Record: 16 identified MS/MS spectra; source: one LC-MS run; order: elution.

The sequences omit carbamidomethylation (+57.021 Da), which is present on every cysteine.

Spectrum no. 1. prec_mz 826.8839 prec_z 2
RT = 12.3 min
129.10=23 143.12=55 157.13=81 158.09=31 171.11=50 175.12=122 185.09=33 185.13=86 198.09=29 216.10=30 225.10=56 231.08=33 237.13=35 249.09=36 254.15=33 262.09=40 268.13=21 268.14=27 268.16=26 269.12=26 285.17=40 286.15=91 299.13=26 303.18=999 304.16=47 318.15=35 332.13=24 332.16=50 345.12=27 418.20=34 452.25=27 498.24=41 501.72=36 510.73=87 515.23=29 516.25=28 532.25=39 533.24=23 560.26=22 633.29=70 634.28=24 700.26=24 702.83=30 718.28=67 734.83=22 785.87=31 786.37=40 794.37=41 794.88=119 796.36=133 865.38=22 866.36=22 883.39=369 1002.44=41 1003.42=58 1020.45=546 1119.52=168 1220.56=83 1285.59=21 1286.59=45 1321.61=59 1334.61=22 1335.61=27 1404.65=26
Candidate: ALM[Oxidation]TTVHSYTNDQR
Certainty: 0.90
Mods: oxidation on M3
Elemental formula: C68H109N21O25S
Error: -5.5 ppm
Intensity explained: 81%
Protein: Glyceraldehyde-3-phosphate dehydrogenase (gap, B5Y8H9)
Position in protein: 174-187
Order taken from the database: A1-L2
Peak labels:
y1 175.12
y2 303.18
y3 418.20
y4 532.25
y5 633.29
y6 796.36
y7 883.39
y8 1020.45
y8++ 510.73
y9 1119.52
y9++ 560.26
y10 1220.56
y11 1321.61
y12++ 734.83
b2 185.13
b3 332.16
y1-NH3 158.09
y2-H2O 285.17
y2-NH3 286.15
y4-NH3 515.23
y7-H2O 865.38
y7-NH3 866.36
y8-H2O 1002.44
y8-NH3 1003.42
y8-H2O++ 501.72
y12-CH4SO 1404.65
y12-CH4SO++ 702.83
b3-CH4SO 268.16
b5-H2O 516.25
a2 157.13
precursor-CH4SO++ 794.88
int(TN-H2O) 198.09
int(TN) 216.10
int(HS) 225.10
int(M[Oxidation]T-H2O) 231.08
int(VH) 237.13
int(M[Oxidation]T) 249.09

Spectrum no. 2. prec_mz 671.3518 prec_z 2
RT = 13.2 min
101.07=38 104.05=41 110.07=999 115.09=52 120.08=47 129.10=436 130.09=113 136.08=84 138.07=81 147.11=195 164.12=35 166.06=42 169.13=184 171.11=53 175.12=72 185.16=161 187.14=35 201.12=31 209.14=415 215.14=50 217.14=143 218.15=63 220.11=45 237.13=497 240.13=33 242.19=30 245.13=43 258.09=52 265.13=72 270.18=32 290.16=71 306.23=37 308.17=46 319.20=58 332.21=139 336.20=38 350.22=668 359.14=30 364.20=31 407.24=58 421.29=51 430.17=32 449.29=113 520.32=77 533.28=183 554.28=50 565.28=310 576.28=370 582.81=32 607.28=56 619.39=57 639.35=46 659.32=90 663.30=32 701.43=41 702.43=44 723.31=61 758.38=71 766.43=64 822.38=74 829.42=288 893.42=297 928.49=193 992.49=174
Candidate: LVHVAVM[Oxidation]PCTAK
Certainty: 0.99
Mods: oxidation on M7
Elemental formula: C58H100N16O16S2
Error: -4.0 ppm
Intensity explained: 82%
Protein: Hydrogenase, Fe-only (Cthe_0430, A3DCI9)
Position in protein: 345-356
Order taken from the database: L1-V2, P8-C9
Peak labels:
y1 147.11
y2 218.15
y3 319.20
y5 576.28
y6 723.31
y7 822.38
y8 893.42
y9 992.49
y10++ 565.28
b3 350.22
b4 449.29
b5 520.32
b6 619.39
b7 766.43
y1-H2O 129.10
y1-NH3 130.09
y2-NH3 201.12
y6-CH4SO 659.32
y7-CH4SO 758.38
y8-CH4SO 829.42
y9-CH4SO 928.49
y10-CH4SO++ 533.28
b3-H2O 332.21
b7-CH4SO 702.43
a2 185.16
a4 421.29
precursor-CH4SO++ 639.35
int(VA) 171.11
int(VH-CO) 209.14
int(VH) 237.13
int(PC) 258.09
int(VAV) 270.18
int(HVA) 308.17
int(VHV) 336.20
int(PCT) 359.14
int(VHVA) 407.24
int(PCTA) 430.17
imm. M 104.05
imm. H 110.07

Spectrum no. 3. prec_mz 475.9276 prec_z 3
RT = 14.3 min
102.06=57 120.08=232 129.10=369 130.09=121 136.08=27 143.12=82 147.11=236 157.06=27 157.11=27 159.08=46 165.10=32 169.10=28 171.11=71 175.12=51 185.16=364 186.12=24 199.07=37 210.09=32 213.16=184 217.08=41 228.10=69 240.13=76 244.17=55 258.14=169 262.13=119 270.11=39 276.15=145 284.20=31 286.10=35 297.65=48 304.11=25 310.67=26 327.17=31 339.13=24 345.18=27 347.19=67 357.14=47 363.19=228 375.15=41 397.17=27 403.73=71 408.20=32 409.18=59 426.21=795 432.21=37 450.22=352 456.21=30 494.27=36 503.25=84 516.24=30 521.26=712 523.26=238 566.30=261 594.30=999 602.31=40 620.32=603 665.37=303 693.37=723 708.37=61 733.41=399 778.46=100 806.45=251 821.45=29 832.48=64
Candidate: RPGDPAVLVASSEK
Certainty: 0.99
Mods: none
Elemental formula: C61H104N18O21
Error: -1.0 ppm
Intensity explained: 90%
Protein: UDP-glucose 4-epimerase (Cthe_0186, A3DBU8)
Position in protein: 306-319
Order taken from the database: R1-D4
Peak labels:
y1 147.11
y2 276.15
y3 363.19
y4 450.22
y5 521.26
y6 620.32
y6++ 310.67
y7 733.41
y8 832.48
b4 426.21
b5 523.26
b5++ 262.13
b6 594.30
b6++ 297.65
b7 693.37
b7++ 347.19
b8 806.45
b8++ 403.73
y1-H2O 129.10
y1-NH3 130.09
y2-H2O 258.14
y3-H2O 345.18
y4-H2O 432.21
y5-H2O 503.25
y6-H2O 602.31
b4-H2O 408.20
b4-NH3 409.18
a6 566.30
a7 665.37
a8 778.46
int(AV-CO) 143.12
int(AS) 159.08
int(PA) 169.10
int(AV) 171.11
int(VL-CO) 185.16
int(SE-H2O) 199.07
int(VL) 213.16
int(SE) 217.08
int(PGD) 270.11
int(AVL) 284.20
int(SSE-H2O) 286.10
int(SSE) 304.11
int(ASSE) 375.15
imm. E 102.06

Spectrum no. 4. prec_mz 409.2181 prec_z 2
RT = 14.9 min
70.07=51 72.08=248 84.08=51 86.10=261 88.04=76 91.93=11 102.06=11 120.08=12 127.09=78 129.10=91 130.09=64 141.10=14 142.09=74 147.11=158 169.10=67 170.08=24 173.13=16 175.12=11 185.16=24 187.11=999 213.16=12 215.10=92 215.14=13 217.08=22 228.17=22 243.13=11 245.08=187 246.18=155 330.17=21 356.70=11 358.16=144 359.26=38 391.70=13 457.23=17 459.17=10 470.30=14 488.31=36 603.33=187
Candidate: DVDEIVK
Certainty: 0.99
Mods: none
Elemental formula: C35H60N8O14
Error: -1.5 ppm
Intensity explained: 88%
Protein: Malic protein NAD-binding protein (Cthe_0344, A3DCA3)
Position in protein: 112-118
Order taken from the database: D1-V2
Peak labels:
y1 147.11
y2 246.18
y3 359.26
y4 488.31
y5 603.33
b2 215.10
b4 459.17
y1-H2O 129.10
y1-NH3 130.09
y2-H2O 228.17
y4-H2O 470.30
a1 88.04
a2 187.11
int(IV-CO) 185.16
int(IV) 213.16
int(EI-CO) 215.14
int(DE-CO) 217.08
int(EI) 243.13
int(DE) 245.08
int(DEI) 358.16
int(VDEI) 457.23
imm. V 72.08
imm. K-NH3 84.08
imm. L/I 86.10
imm. E 102.06

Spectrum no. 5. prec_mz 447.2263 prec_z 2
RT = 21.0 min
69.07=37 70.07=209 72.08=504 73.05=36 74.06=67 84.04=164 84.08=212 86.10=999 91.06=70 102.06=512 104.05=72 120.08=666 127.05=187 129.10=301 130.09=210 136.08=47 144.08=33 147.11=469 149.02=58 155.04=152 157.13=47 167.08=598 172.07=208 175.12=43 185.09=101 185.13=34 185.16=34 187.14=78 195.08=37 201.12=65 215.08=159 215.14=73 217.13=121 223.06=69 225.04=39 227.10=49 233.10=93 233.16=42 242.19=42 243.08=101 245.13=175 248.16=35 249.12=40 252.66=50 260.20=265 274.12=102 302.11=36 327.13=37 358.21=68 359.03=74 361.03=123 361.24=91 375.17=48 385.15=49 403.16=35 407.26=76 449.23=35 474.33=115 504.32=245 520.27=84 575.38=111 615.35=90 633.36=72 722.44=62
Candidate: EMEPFLK
Certainty: 0.99
Mods: none
Elemental formula: C41H64N8O12S
Error: +1.8 ppm
Intensity explained: 57%
Order taken from the database: E1-M2
Peak labels:
y1 147.11
y2 260.20
y3 407.26
y4 504.32
y4++ 252.66
y5 633.36
y1-H2O 129.10
y1-NH3 130.09
y2-H2O 242.19
y5-H2O 615.35
b2-H2O 243.08
a1 102.06
a2 233.10
int(PF-CO) 217.13
int(EP) 227.10
int(PF) 245.13
int(PFL) 358.21
imm. P 70.07
imm. E-H2O 84.04
imm. K-NH3 84.08
imm. L/I 86.10
imm. M 104.05
imm. F 120.08

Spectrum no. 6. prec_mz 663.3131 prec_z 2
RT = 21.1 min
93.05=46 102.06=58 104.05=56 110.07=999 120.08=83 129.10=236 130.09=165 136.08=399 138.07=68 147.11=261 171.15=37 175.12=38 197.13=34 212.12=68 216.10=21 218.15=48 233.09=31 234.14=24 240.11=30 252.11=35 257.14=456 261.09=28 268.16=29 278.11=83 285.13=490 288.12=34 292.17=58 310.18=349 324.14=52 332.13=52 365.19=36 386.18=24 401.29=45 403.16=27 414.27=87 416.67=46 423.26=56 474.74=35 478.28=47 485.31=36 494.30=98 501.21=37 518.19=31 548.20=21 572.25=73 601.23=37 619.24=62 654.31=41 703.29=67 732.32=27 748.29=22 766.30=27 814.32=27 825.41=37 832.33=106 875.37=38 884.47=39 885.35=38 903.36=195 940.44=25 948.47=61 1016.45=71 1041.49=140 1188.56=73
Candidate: HFTDAMEAIYK
Certainty: 0.99
Mods: none
Elemental formula: C60H88N14O18S
Error: -0.4 ppm
Intensity explained: 80%
Protein: Biotin and thiamin synthesis associated (Cthe_0654, A3DD60)
Position in protein: 145-155
Order taken from the database: none
Peak labels:
y1 147.11
y2 310.18
y3 423.26
y4 494.30
y7 825.41
y8 940.44
y9 1041.49
y10 1188.56
b2 285.13
b3 386.18
b4 501.21
b5 572.25
b6 703.29
b7 832.33
b7++ 416.67
b8 903.36
b9 1016.45
y1-H2O 129.10
y1-NH3 130.09
y2-H2O 292.17
b7-H2O 814.32
b8-H2O 885.35
a2 257.14
a8 875.37
precursor-H2O++ 654.31
int(ME) 261.09
int(TDA) 288.12
int(AME) 332.13
int(AMEA) 403.16
imm. E 102.06
imm. M 104.05
imm. H 110.07
imm. F 120.08
imm. Y 136.08

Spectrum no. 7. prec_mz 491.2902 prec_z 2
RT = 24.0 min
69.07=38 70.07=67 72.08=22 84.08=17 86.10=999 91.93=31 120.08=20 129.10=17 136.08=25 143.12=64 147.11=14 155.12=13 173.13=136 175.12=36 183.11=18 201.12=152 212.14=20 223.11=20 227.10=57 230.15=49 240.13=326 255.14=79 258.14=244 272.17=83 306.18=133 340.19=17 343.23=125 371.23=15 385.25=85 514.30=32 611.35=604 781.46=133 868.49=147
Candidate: ISGLPEIPR
Certainty: 0.99
Mods: none
Elemental formula: C44H76N12O13
Error: +0.4 ppm
Intensity explained: 92%
Protein: Probable butyrate kinase (buk, B5Y8N0)
Position in protein: 150-158
Order taken from the database: none
Peak labels:
y1 175.12
y2 272.17
y3 385.25
y4 514.30
y5 611.35
y5++ 306.18
y7 781.46
y8 868.49
b2 201.12
b3 258.14
b4 371.23
y2-NH3 255.14
b2-H2O 183.11
b3-H2O 240.13
a2 173.13
a3 230.15
a4 343.23
int(PE) 227.10
int(LPE) 340.19
imm. P 70.07
imm. L/I 86.10

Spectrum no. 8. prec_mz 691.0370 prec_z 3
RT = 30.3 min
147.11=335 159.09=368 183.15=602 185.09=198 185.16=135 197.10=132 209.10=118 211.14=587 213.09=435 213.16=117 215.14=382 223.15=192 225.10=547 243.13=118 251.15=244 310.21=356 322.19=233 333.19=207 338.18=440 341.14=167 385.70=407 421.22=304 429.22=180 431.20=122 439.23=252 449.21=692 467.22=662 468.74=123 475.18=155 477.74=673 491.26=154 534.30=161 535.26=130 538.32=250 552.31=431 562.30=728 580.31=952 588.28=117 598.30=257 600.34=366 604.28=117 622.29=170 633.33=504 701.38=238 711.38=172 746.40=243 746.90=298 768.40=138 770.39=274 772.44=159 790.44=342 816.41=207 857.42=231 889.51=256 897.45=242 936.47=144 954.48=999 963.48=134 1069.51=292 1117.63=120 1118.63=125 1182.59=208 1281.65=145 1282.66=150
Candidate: ELSHLPIVLDPSHAAGTWK
Certainty: 0.99
Mods: none
Elemental formula: C95H147N25O27
Error: -0.3 ppm
Intensity explained: 83%
Protein: Phospho-2-dehydro-3-deoxyheptonate aldolase (Cthe_0880, A3DDT5)
Position in protein: 260-278
Order taken from the database: E1-L2, S3-H4, P6-I7, G16-T17
Peak labels:
y1 147.11
y2 333.19
y4 491.26
y5 562.30
y6 633.33
y7 770.39
y7++ 385.70
y8 857.42
y8++ 429.22
y9 954.48
y9++ 477.74
y10 1069.51
y10++ 535.26
y11 1182.59
y12 1281.65
y14++ 746.40
b2 243.13
b4 467.22
b5 580.31
b7 790.44
b8 889.51
b10 1117.63
y9-H2O 936.47
y9-H2O++ 468.74
b4-H2O 449.21
b7-H2O 772.44
a2 215.14
a4 439.23
a5 552.31
int(LP-CO) 183.15
int(PS) 185.09
int(IV-CO) 185.16
int(SH-CO) 197.10
int(HA) 209.10
int(LP) 211.14
int(DP) 213.09
int(IV) 213.16
int(HL-CO) 223.15
int(SH) 225.10
int(HL) 251.15
int(PIV) 310.21
int(LSH) 338.18
int(PIVLD) 538.32
imm. W 159.09
y14++ isotope 746.90
b10 isotope 1118.63
y12 isotope 1282.66
Probably co-isolated: IAHFEIGEPDFDTPENIK, 3+, precursor 691.34. Ions: b3 322.19, b5 598.30, y5 600.34, y6 701.38, b6 711.38, b7 768.40, y7 816.41, b8 897.45, y8 963.48

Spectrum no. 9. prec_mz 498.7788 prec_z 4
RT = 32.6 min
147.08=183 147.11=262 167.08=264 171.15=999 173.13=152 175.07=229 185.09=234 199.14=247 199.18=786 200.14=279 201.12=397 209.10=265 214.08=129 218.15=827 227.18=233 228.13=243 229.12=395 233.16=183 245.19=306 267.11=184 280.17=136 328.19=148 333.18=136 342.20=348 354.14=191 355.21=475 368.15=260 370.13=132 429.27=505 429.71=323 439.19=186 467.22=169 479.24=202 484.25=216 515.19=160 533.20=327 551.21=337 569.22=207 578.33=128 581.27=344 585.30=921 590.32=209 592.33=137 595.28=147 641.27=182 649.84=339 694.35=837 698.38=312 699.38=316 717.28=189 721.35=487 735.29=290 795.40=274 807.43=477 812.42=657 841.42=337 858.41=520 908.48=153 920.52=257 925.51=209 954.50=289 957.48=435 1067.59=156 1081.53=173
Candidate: ILSEHLNLFINLTEHAK
Certainty: 0.99
Mods: none
Elemental formula: C91H146N24O26
Error: +1.0 ppm
Intensity explained: 38%
Protein: DNA-directed RNA polymerase subunit alpha (rpoA, L7VMW6)
Position in protein: 216-232
Order taken from the database: S3-N7
Peak labels:
y1 147.11
y2 218.15
y3 355.21
y4 484.25
y5 585.30
y6 698.38
y7 812.42
y8 925.51
b2 227.18
b7 807.43
b8 920.52
b9 1067.59
y2-H2O 200.14
y2-NH3 201.12
y4-NH3 467.22
y7-NH3 795.40
y8-NH3 908.48
a2 199.18
int(SEH) 354.14
int(TEH) 368.15
int(TEHA) 439.19
Probably co-isolated: VVDLIVHMASVDAK, 3+, precursor 499.61. Ions: b2 199.14, y3 333.18, y6 590.32, y7 721.35, y8 858.41, y9 957.48

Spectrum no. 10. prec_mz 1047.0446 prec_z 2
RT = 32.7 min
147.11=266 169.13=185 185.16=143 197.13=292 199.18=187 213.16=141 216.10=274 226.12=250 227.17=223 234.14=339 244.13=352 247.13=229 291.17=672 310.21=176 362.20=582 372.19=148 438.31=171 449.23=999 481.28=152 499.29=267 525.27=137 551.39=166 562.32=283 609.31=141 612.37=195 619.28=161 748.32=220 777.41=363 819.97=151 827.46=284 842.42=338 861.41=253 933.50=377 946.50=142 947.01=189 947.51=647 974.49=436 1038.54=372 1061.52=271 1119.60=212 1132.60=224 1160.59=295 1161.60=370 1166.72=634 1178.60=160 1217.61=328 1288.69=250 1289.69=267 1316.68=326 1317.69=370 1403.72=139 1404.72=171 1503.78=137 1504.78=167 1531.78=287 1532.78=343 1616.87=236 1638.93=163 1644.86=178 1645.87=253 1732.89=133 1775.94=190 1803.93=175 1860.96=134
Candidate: AEFRDELLSVGVSQISAGSK
Certainty: 0.99
Mods: none
Elemental formula: C90H149N25O32
Error: -2.6 ppm
Intensity explained: 66%
Protein: Biotin and thiamin synthesis associated (Cthe_0654, A3DD60)
Position in protein: 312-331
Order taken from the database: A1-E2, F3-D5
Peak labels:
y1 147.11
y2 234.14
y3 291.17
y4 362.20
y5 449.23
y6 562.32
y8 777.41
y10 933.50
y12 1119.60
y18++ 947.01
b5 619.28
b6 748.32
b7 861.41
b8 974.49
b9 1061.52
b10 1160.59
b11 1217.61
b11++ 609.31
b12 1316.68
b13 1403.72
b14 1531.78
b15 1644.86
a8 946.50
a10 1132.60
a12 1288.69
a14 1503.78
int(LL-CO) 199.18
int(SQ) 216.10
int(SVG-H2O) 226.12
int(LL) 227.17
int(SVG) 244.13
int(GVSQ) 372.19
b10 isotope 1161.60
a12 isotope 1289.69
b12 isotope 1317.69
b13 isotope 1404.72
a14 isotope 1504.78
b14 isotope 1532.78
b15 isotope 1645.87

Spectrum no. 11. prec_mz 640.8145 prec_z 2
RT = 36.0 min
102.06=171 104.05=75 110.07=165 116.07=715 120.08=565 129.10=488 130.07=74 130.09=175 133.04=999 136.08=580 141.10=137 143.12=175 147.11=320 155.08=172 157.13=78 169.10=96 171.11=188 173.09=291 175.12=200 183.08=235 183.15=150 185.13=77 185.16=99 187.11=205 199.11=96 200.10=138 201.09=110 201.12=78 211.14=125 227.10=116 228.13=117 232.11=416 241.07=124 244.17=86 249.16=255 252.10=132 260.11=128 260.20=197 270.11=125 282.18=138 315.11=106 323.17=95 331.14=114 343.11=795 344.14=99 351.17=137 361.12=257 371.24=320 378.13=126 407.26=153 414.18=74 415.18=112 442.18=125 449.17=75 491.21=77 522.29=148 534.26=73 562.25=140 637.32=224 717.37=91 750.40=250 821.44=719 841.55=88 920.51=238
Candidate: EACVAIDDFLK
Certainty: 0.99
Mods: only the fixed ones
Elemental formula: C56H89N13O19S
Error: +2.0 ppm
Intensity explained: 52%
Protein: Iron-containing alcohol dehydrogenase (Cthe_0394, A3DCF3)
Position in protein: 324-334
Order taken from the database: E1-A2
Peak labels:
y1 147.11
y2 260.20
y3 407.26
y4 522.29
y5 637.32
y6 750.40
y7 821.44
y8 920.51
b2 201.09
b3 361.12
y1-H2O 129.10
y1-NH3 130.09
b2-H2O 183.08
b3-H2O 343.11
b4-H2O 442.18
a1 102.06
a2 173.09
int(ACV) 331.14
int(IDD) 344.14
int(DDF) 378.13
int(AIDD) 415.18
int(IDDF) 491.21
imm. F 120.08
imm. C(cam) 133.04

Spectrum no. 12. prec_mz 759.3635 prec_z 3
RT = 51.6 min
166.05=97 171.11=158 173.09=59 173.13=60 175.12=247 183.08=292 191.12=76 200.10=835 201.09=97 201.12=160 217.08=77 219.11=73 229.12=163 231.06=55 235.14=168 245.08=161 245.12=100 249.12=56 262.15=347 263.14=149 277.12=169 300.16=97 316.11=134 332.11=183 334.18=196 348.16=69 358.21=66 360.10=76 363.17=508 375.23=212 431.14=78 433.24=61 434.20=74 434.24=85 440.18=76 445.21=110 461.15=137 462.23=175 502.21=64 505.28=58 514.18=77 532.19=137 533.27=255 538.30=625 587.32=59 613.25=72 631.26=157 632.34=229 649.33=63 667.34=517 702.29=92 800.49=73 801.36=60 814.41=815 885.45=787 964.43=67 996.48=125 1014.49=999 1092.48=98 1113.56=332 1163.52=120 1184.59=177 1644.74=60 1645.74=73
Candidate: AQYVAVTDDEAVEAFEYLSR
Certainty: 0.99
Mods: none
Elemental formula: C101H150N24O36
Error: +1.8 ppm
Intensity explained: 92%
Protein: Tryptophan synthase beta chain (trpB, A3DFB4)
Position in protein: 320-339
Order taken from the database: A1-Q2, T7-E10
Peak labels:
y1 175.12
y2 262.15
y3 375.23
y4 538.30
y5 667.34
y5++ 334.18
y6 814.41
y7 885.45
y8 1014.49
y9 1113.56
y10 1184.59
y14 1644.74
b2 200.10
b3 363.17
b4 462.23
b5 533.27
b6 632.34
b10 1092.48
b11 1163.52
y2-NH3 245.12
y3-NH3 358.21
y5-H2O 649.33
y8-H2O 996.48
b2-NH3 183.08
b4-NH3 445.21
a4 434.24
a5 505.28
int(VA) 171.11
int(EA-CO) 173.09
int(VT-CO) 173.13
int(AF-CO) 191.12
int(EA) 201.09
int(VT) 201.12
int(TD) 217.08
int(AF) 219.11
int(VE) 229.12
int(DD) 231.06
int(YV-CO) 235.14
int(DE) 245.08
int(FE-CO) 249.12
int(YV) 263.14
int(FE) 277.12
int(EAV) 300.16
int(DEA) 316.11
int(TDD) 332.11
int(EAF) 348.16
int(DDE) 360.10
int(DDEA) 431.14
int(YVAV) 433.24
int(FEY) 440.18
int(TDDE) 461.15
y14 isotope 1645.74

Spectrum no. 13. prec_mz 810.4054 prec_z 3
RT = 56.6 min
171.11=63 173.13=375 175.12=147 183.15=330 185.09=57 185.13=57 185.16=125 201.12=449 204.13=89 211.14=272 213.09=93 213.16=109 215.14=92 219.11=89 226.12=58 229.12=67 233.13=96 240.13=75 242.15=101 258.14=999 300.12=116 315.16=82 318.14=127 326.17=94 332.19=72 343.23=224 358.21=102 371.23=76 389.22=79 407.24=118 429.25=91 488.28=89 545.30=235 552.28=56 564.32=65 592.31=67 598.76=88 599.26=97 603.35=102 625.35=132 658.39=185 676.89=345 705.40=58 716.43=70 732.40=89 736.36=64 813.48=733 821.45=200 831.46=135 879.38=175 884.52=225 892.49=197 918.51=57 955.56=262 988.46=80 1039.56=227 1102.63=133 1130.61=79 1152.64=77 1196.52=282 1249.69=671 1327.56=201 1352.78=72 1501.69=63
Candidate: DDLRDTYPYGMFAAPLSEIVR
Certainty: 0.90
Mods: none
Elemental formula: C109H165N27O34S
Error: +8.7 ppm
Intensity explained: 27%
Protein: Phenylacetate-coenzyme A ligase (Cthe_0615, A3DD21)
Position in protein: 67-87
Order taken from the database: D1-Y7, P8-G10, S17-V20
Peak labels:
y1 175.12
y5 603.35
y6 716.43
y7 813.48
y7++ 407.24
y8 884.52
y9 955.56
y10 1102.63
b7 879.38
b10 1196.52
b10++ 598.76
b11 1327.56
int(AAP) 240.13
int(PYG) 318.14
b10++ isotope 599.26
Probably co-isolated: SLGLPLFAYLGGVQGK, 2+, precursor 810.47. Ions: b2 201.12, y2 204.13, b3 258.14, y3 332.19, b4 371.23, y5 488.28, y6 545.30, y7 658.39, y8 821.45, y9 892.49, y10 1039.56, y11 1152.64, y12 1249.69

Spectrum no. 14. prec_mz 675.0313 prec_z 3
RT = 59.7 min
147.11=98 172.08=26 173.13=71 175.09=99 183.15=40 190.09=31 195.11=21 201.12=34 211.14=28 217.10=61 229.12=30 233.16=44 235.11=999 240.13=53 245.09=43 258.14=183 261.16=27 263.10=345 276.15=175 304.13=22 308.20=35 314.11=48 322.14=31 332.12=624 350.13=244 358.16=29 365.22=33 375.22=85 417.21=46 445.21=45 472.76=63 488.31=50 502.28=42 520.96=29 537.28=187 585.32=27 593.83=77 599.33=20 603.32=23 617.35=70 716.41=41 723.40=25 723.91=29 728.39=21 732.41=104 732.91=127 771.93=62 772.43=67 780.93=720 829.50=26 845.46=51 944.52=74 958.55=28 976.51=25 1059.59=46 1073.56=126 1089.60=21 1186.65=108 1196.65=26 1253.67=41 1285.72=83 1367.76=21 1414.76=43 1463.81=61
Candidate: DFSLPPLGHTILDELVEK
Certainty: 0.99
Mods: none
Elemental formula: C93H147N21O29
Error: +2.3 ppm
Intensity explained: 77%
Protein: Phosphopentomutase (deoB, B5Y8P0)
Position in protein: 212-229
Order taken from the database: D1-F2, P6-L7, L12-D13
Peak labels:
y1 147.11
y2 276.15
y3 375.22
y4 488.31
y5 617.35
y7 845.46
y8 958.55
y9 1059.59
y10 1196.65
y11 1253.67
y13 1463.81
y13++ 732.41
y14++ 780.93
b2 263.10
b3 350.13
y2-H2O 258.14
y5-H2O 599.33
y13-H2O++ 723.40
y14-H2O++ 771.93
b2-H2O 245.09
b3-H2O 332.12
b4-H2O 445.21
a2 235.11
a3 322.14
int(SL-CO) 173.13
int(LP-CO) 183.15
int(PP) 195.11
int(SL) 201.12
int(LP) 211.14
int(LD) 229.12
int(LPP) 308.20
int(LDE) 358.16
int(PPLG) 365.22
int(PPLGH) 502.28
int(PPLGHT) 603.32
y13-H2O++ isotope 723.91
y13++ isotope 732.91
y14-H2O++ isotope 772.43

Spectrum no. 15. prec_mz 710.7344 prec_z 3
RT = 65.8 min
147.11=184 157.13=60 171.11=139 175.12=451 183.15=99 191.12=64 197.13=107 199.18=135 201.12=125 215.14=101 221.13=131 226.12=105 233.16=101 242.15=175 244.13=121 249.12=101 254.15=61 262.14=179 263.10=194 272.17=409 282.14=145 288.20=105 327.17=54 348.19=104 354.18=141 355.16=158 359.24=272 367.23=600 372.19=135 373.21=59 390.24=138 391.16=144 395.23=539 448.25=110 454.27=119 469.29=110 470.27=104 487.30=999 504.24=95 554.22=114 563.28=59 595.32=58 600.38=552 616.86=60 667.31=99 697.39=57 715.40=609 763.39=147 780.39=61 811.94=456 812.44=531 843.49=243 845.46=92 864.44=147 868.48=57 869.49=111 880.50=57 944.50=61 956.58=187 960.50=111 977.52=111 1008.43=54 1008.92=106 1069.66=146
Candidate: [Gln->pyro-Glu]-QGLLLGAFDYILKPLDKDK
Certainty: 0.99
Mods: cyclisation to pyroglutamate on the N-terminus
Elemental formula: C101H160N22O28
Error: +1.9 ppm
Intensity explained: 42%
Protein: Stage 0 sporulation protein A homolog (Cthe_3164, A3DK80)
Position in protein: 94-112
Order taken from the database: Q1-L3, G6-D9, P14-D16
Peak labels:
y1 147.11
y2 262.14
y3 390.24
y6 715.40
y7 843.49
y8 956.58
y9 1069.66
y10++ 616.86
y14++ 811.94
y15++ 868.48
b3 282.14
b4 395.23
y2-H2O 244.13
y3-NH3 373.21
y6-H2O 697.39
a3 254.15
a4 367.23
int(LGA) 242.15
int(GAFD) 391.16
int(KPLD) 454.27
y14++ isotope 812.44

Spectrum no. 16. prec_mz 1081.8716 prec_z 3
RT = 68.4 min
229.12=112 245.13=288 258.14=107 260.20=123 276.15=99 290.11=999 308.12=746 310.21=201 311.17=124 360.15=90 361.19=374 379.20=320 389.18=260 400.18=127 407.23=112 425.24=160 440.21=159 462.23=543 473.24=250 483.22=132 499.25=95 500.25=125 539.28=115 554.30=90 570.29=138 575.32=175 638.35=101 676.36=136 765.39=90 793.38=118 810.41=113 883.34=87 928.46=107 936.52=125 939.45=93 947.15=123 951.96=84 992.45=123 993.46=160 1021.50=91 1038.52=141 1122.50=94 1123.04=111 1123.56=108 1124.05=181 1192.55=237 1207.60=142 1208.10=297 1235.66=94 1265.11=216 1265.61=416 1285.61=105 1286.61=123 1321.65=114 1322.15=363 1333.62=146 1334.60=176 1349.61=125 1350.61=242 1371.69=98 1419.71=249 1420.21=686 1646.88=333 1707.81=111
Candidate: YGSVPVINGLSDEEHPSQVLADFLTIWEK
Certainty: 0.90
Mods: none
Elemental formula: C148H223N35O47
Error: -6.3 ppm
Intensity explained: 34%
Protein: Ornithine carbamoyltransferase (argF, B5Y9F2)
Position in protein: 121-149
Order taken from the database: Y1-S3, V4-N8, G9-H15, P16-V19, L20-D22, F23-L24, E28-K29
Peak labels:
y2 276.15
y3 462.23
y4 575.32
y5 676.36
y7 936.52
y10 1235.66
y14 1646.88
y21++ 1207.60
b3 308.12
y2-H2O 258.14
b3-H2O 290.11
b4-H2O 389.18
int(PVI) 310.21
y21++ isotope 1208.10

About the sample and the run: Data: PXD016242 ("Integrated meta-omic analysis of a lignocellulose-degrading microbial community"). A cellulose-degrading, methane-producing microbial consortium (SEM1b) enriched from a biogas reactor was grown on spruce cellulose and sampled over its life cycle at eight time points in triplicate flasks. Metaproteomics, with metatranscriptomics and metabolomics, was used to estimate absolute protein and RNA levels and protein-to-RNA ratios per population over time. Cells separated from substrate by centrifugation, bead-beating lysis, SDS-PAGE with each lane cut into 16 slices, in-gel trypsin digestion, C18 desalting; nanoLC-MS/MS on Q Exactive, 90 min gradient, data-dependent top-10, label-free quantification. Digestion protease: trypsin. Acquired on Q Exactive with HCD.